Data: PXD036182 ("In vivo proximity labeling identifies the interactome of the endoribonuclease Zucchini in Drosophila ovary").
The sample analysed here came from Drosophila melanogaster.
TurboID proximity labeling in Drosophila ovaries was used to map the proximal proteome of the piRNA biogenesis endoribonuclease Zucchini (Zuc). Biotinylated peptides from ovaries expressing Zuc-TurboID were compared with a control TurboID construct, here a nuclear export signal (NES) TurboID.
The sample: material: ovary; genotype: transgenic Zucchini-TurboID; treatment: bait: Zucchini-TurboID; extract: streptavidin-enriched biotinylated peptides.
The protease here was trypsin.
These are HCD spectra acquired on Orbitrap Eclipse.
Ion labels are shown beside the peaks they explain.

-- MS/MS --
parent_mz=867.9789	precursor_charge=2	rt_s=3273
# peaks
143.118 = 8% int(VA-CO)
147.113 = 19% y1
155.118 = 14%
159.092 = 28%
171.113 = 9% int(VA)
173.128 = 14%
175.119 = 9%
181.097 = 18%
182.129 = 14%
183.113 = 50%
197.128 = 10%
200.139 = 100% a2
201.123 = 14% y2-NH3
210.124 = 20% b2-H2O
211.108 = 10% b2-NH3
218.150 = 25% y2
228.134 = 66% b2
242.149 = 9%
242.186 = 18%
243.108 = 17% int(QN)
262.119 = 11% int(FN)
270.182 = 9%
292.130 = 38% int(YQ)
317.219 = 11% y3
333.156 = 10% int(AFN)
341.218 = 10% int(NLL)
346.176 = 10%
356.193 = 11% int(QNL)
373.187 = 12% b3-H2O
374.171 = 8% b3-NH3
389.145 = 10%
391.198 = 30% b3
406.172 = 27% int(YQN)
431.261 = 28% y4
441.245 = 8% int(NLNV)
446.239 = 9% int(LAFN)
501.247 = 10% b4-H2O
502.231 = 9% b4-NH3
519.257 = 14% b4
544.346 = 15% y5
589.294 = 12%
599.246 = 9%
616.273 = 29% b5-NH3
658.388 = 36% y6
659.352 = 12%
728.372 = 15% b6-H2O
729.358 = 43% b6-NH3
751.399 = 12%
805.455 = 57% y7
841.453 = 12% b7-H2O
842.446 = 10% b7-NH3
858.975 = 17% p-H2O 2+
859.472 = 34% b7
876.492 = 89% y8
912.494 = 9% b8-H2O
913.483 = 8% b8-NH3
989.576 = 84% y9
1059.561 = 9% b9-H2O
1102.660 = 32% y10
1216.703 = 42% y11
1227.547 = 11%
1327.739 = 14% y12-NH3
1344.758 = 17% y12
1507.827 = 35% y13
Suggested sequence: QVYQNLLAFNLNVAK
Reliability: 99%
Also possible: nothing close
PTMs: none; Error: -1.8 ppm; Backbone bonds with an ion: 13 of 14; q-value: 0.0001; Protein match: Tripeptidyl-peptidase 2 (TppII, Q9V6K1); Protein positions: 933-947; Protein's organism: Drosophila melanogaster; Observed mass: 1733.943 Da